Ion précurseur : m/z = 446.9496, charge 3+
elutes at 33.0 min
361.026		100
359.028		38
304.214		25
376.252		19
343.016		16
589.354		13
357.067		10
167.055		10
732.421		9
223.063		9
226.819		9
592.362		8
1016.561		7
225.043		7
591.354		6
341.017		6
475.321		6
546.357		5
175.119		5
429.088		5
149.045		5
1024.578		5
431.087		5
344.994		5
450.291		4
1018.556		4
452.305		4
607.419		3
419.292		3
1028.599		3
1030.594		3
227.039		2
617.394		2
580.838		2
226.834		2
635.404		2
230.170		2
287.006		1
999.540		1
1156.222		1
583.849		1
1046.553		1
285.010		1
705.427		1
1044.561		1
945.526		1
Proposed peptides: {"(tmtpro)-AGAIDK(tmtpro)R": "weak", "(tmtpro)-AGALDK(tmtpro)R": "weak"}
Precursor neutral mass: 1337.827 Da
Explained peaks (best match):
175.119,y1
304.214,y2++
376.252,b1
607.419,y2
617.394,b4
705.427,y3-NH3
732.421,b5

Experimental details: Cleaved with trypsin. These spectra were measured on Orbitrap Fusion Lumos.